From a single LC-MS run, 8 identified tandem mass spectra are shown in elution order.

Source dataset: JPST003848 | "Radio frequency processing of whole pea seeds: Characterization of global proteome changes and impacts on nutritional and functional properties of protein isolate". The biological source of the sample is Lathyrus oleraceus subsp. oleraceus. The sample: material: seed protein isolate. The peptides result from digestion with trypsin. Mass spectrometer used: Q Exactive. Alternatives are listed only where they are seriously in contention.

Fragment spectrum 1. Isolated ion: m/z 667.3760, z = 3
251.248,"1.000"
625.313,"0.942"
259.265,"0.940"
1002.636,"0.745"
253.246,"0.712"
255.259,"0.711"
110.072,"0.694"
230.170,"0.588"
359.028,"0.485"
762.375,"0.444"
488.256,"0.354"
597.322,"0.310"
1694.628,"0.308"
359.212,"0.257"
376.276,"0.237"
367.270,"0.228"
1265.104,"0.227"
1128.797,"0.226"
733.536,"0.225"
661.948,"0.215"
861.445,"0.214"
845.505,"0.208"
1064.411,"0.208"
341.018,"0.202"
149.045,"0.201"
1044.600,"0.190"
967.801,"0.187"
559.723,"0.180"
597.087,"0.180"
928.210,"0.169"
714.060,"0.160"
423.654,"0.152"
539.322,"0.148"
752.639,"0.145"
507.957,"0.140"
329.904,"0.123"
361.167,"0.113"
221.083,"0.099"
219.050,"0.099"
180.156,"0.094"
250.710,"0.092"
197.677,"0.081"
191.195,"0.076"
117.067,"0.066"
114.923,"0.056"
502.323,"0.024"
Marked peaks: y1 = 376.276, y2 = 733.536, y2^2 = 367.270, y5 = 1002.636, b1 = 359.212, b2 = 488.256, b3 = 625.313, b4 = 762.375, b5 = 861.445, a3 = 597.322, immonium H = 110.072, whole tag = 230.170
Best match: [TMT6plex]-EEHHVHPGDK[TMT6plex]K[TMT6plex] (90%)
Calculated mass: 1999.1208 Da; Bonds covered: 8 of 10; Neutral mass: 1999.106 Da

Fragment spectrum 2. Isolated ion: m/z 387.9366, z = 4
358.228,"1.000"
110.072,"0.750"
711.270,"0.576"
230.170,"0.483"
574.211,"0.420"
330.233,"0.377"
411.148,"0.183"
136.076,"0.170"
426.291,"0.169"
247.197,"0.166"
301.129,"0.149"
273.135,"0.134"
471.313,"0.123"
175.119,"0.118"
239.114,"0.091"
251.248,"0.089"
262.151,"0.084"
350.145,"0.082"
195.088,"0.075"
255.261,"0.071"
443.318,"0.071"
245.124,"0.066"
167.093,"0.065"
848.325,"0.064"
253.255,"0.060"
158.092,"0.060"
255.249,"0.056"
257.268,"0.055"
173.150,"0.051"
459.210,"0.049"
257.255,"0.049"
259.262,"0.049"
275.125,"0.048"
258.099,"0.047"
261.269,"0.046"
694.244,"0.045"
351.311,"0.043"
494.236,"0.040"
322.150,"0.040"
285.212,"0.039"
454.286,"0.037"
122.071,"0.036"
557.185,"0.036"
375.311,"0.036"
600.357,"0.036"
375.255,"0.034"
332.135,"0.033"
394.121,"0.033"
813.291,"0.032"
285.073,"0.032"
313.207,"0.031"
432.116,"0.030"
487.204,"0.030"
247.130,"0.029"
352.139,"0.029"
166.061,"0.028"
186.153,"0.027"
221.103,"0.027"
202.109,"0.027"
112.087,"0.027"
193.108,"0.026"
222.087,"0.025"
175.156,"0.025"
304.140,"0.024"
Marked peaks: y1 = 175.119, y2 = 262.151, y3 = 411.148, y4 = 574.211, y5 = 711.270, y6 = 848.325, b1 = 358.228, b2 = 471.313, b3 = 600.357, y1-NH3 = 158.092, y2-NH3 = 245.124, y3-NH3 = 394.121, y4-NH3 = 557.185, y5-NH3 = 694.244, b2-NH3 = 454.286, a1 = 330.233, a2 = 443.318, int TH-H2O = 221.103, int TH = 239.114, int HH-CO = 247.130, int HY-CO = 273.135, int HH = 275.125, int HY = 301.129, immonium H = 110.072, immonium R-NH3 = 112.087, immonium Y = 136.076, whole tag = 230.170
Best match: [+229.1629]-QIETHHYC[+45.9877]SR (90%)
Neutral mass: 1547.717 Da

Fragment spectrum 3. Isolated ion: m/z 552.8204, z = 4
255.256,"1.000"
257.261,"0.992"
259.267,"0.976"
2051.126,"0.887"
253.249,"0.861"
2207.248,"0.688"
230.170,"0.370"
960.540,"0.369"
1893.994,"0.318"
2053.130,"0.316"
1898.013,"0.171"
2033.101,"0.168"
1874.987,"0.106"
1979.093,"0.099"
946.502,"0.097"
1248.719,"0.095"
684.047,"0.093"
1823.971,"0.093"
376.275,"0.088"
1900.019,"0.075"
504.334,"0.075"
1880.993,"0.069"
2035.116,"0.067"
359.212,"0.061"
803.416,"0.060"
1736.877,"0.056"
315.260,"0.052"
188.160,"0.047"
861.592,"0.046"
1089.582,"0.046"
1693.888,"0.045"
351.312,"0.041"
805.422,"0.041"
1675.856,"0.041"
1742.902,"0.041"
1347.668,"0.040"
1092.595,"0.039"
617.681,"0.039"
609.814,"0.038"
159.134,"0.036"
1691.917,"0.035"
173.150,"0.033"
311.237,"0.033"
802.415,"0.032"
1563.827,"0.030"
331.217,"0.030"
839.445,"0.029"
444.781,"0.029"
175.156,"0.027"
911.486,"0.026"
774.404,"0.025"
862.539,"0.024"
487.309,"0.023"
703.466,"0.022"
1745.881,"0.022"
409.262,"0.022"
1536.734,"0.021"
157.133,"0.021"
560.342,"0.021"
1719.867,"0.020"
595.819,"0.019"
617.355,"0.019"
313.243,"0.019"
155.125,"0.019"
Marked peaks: y1 = 376.275, y2 = 504.334, y3 = 861.592, y5^2 = 560.342, y6 = 1248.719, y9^3 = 617.355, b1 = 359.212, b4 = 960.540, b5 = 1089.582, b6^2 = 609.814, b7 = 1347.668, y2-NH3 = 487.309, a1 = 331.217, whole tag = 230.170
Best match: [TMT6plex]-EK[TMT6plex]EDEEEK[TMT6plex]QK[TMT6plex] (90%)
Calculated mass: 2207.2457 Da; Bonds covered: 7 of 9; Neutral mass: 2207.252 Da

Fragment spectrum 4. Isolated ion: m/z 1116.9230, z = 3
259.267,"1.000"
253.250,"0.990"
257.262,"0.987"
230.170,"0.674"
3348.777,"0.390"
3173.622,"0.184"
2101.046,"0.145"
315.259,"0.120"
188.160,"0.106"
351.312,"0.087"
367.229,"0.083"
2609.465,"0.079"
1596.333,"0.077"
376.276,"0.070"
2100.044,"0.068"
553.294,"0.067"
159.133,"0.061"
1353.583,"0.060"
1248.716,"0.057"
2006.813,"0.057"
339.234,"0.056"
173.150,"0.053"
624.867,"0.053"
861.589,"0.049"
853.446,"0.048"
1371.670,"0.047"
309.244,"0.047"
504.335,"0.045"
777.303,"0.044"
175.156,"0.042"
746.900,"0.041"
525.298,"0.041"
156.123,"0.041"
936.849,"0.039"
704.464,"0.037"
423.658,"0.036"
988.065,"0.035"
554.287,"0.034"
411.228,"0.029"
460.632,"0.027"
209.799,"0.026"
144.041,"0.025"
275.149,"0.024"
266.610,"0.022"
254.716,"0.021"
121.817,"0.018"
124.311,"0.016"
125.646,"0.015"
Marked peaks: y1 = 376.276, y2 = 504.335, y3 = 861.589, y6 = 1248.716, y6^2 = 624.867, y8^2 = 746.900, b1 = 367.229, b3 = 553.294, b9 = 1371.670, b13 = 2101.046, a1 = 339.234, a3 = 525.298, p = 3348.777, whole tag = 230.170
Best match: [TMT6plex]-HGEWRPSYEK[TMT6plex]QEDEEEK[TMT6plex]QK[TMT6plex] (90%)
Calculated mass: 3347.7558 Da; Bonds covered: 8 of 18; Neutral mass: 3347.747 Da

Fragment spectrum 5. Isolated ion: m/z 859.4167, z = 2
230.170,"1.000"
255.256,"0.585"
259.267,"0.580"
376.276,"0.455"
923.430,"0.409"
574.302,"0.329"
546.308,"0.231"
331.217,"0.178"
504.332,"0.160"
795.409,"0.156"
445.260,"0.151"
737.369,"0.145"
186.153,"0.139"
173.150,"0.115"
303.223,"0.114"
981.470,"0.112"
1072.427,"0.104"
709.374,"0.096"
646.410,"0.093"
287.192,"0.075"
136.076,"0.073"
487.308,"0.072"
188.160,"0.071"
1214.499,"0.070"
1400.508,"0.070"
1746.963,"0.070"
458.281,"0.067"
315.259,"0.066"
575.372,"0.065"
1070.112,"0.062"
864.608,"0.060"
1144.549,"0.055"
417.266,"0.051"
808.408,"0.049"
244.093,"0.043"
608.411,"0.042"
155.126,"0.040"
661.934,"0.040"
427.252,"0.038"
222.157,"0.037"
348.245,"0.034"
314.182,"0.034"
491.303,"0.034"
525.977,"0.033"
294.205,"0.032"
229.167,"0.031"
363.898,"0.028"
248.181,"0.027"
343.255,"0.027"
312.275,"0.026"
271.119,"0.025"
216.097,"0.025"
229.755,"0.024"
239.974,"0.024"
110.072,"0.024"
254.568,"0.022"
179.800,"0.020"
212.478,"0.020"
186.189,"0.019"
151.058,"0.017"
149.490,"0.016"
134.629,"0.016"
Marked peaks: y1 = 376.276, y2 = 504.332, y3 = 575.372, y4 = 646.410, y5 = 795.409, y7 = 981.470, b1 = 331.217, b2 = 445.260, b3 = 574.302, b4 = 737.369, b5 = 808.408, b6 = 923.430, b7 = 1072.427, b9 = 1214.499, y2-NH3 = 487.308, b2-H2O = 427.252, a1 = 303.223, a2 = 417.266, a3 = 546.308, a4 = 709.374, int NE-CO = 216.097, int NE = 244.093, immonium Y = 136.076, whole tag = 230.170
Best match: [+229.1629]-TNEYADC[+45.9877]AAQK[+229.1629] (90%)
Neutral mass: 1716.819 Da

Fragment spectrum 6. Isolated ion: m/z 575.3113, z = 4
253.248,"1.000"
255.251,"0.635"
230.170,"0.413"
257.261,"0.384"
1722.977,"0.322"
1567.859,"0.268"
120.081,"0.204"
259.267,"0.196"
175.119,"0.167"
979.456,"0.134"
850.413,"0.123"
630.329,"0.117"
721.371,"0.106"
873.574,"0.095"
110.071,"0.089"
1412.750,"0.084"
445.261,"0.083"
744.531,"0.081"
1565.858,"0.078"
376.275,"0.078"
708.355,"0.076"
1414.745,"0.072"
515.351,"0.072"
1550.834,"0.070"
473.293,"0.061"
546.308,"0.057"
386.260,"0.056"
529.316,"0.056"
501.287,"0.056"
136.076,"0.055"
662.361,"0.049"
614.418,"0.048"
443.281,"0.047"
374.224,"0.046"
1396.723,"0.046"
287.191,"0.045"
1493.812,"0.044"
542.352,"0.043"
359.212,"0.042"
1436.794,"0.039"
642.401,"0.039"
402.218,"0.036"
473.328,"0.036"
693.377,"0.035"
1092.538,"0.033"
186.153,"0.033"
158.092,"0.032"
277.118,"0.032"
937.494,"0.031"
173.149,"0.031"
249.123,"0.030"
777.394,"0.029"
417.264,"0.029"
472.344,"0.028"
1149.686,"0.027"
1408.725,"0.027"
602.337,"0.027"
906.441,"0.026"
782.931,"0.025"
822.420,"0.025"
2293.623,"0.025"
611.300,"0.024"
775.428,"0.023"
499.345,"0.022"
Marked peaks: y1 = 175.119, y7 = 611.300, y8 = 708.355, b2 = 402.218, b3 = 501.287, b4 = 630.329, b5 = 777.394, b6 = 906.441, y1-NH3 = 158.092, a2 = 374.224, a3 = 473.293, a4 = 602.337, immonium H = 110.071, immonium F = 120.081, whole tag = 230.170
Best match: [TMT6plex]-DGVEFEVDK[TMT6plex]IPGAGHGGR (90%)
Calculated mass: 2297.2170 Da; Bonds covered: 8 of 17; Neutral mass: 2297.216 Da

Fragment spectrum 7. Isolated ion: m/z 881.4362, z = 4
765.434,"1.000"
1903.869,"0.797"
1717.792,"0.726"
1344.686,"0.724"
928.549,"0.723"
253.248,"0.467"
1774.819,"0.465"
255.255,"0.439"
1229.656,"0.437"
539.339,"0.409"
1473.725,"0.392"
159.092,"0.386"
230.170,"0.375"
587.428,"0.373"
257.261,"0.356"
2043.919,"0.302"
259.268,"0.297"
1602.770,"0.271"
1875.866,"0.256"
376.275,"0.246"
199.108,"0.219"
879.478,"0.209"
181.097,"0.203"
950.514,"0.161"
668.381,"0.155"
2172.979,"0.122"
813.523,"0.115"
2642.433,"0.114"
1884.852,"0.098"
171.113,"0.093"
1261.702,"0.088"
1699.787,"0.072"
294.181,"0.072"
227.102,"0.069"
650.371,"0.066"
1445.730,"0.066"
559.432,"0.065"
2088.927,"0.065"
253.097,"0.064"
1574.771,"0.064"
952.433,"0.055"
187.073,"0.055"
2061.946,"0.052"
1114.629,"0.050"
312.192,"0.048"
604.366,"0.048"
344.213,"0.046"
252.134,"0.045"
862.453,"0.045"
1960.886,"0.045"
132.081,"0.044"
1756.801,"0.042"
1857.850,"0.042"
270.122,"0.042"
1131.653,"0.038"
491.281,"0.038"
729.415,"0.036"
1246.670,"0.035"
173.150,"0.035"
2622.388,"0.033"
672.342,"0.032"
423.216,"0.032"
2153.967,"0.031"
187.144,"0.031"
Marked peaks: y1 = 376.275, y2 = 539.339, y3 = 668.381, y4 = 765.434, y5 = 879.478, y6 = 950.514, y9 = 1261.702, b1 = 587.428, b3 = 813.523, b4 = 928.549, b5 = 1114.629, b6 = 1229.656, b7 = 1344.686, b8 = 1473.725, b9 = 1602.770, b10 = 1717.792, b11 = 1774.819, b12 = 1903.869, b12^2 = 952.433, y3-H2O = 650.371, y5-NH3 = 862.453, b10-H2O = 1699.787, b11-H2O = 1756.801, b14-H2O = 2172.979, a1 = 559.432, a8 = 1445.730, a9 = 1574.771, a12 = 1875.866, int PT-CO = 171.113, int PT-H2O = 181.097, int GE = 187.073, int PT = 199.108, int PE = 227.102, int PTI-H2O = 294.181, int PTI = 312.192, immonium W = 159.092, whole tag = 230.170
Best match: [TMT6plex]-K[TMT6plex]PEDWDDEEDGEWTAPTIANPEYK[TMT6plex] (99%)
Calculated mass: 3521.7083 Da; Bonds covered: 18 of 23; Neutral mass: 3521.716 Da

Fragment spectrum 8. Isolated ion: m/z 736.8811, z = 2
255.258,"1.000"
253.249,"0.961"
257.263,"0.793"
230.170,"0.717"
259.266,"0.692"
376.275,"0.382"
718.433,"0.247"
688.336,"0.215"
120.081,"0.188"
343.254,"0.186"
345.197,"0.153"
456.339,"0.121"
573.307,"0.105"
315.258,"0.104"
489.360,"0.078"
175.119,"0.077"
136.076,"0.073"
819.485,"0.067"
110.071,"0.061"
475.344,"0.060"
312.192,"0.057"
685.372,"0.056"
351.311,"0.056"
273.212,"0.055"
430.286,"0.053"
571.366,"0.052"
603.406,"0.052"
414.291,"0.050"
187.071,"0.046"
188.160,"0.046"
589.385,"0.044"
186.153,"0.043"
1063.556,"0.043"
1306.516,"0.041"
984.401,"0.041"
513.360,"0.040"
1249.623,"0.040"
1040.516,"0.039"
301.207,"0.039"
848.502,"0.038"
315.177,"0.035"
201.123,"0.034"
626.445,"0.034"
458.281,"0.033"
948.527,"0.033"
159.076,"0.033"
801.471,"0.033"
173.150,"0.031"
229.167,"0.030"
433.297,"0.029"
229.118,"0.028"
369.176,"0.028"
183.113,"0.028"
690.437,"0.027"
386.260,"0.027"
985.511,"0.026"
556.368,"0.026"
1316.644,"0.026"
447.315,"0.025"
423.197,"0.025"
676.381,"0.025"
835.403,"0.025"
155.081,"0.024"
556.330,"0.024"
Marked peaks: y1 = 376.275, y2 = 489.360, b1 = 345.197, b2 = 458.281, b3 = 573.307, b4 = 688.336, b5 = 835.403, b6 = 984.401, a2 = 430.286, immonium F = 120.081, whole tag = 230.170
Best match: [+229.1629]-DLDDFC[+45.9877]LK[+229.1629] (90%)
Neutral mass: 1471.748 Da